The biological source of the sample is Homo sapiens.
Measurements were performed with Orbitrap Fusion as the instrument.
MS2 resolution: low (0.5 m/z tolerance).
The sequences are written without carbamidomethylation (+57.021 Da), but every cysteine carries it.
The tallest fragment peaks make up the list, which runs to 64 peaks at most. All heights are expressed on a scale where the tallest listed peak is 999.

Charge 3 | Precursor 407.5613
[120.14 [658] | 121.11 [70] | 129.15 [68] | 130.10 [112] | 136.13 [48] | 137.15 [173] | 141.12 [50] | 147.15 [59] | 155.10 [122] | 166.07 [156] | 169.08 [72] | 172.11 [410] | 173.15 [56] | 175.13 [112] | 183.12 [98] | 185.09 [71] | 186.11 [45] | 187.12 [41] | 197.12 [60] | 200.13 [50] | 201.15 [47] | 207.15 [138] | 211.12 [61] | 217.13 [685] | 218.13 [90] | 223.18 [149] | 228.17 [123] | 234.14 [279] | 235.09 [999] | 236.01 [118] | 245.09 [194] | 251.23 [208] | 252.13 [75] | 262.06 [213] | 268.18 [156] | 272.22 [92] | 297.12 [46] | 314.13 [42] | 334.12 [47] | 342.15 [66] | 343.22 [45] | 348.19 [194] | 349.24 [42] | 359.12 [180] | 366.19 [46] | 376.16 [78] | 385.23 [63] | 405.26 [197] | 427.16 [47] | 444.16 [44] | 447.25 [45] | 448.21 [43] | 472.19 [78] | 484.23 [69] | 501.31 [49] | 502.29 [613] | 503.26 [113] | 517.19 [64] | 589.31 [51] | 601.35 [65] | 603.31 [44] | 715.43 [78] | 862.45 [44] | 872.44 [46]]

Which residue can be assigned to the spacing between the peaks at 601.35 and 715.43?
The residue matching the gap of 114.08 is asparagine (N), residue mass 114.04.

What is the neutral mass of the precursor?
Result 1219.662 Da; calc: (m/z − 1.00728) × 3.

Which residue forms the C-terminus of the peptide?
Lysine (K)

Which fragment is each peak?
155.10  y1
268.18  y2
405.26  y3
502.29  y4
601.35  y5
715.43  y6
862.45  y7
245.09  b2
359.12  b3
137.15  y1-H2O
251.23  y2-NH3
342.15  b3-NH3
217.13  a2
120.14  immonium F
503.26  y4 isotope

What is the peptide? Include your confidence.
  MLNFNVPHIK(+8.01) 99%

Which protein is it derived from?
Sec1 family domain-containing protein 1 (SCFD1, Q8WVM8), residues 26 to 35.

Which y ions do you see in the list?
y1, y2, y3, y4, y5, y6 and y7.

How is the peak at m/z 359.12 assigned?
The peak at m/z 359.12 is the ion b3, which here means the first 3 residues (MLN), charge 1+.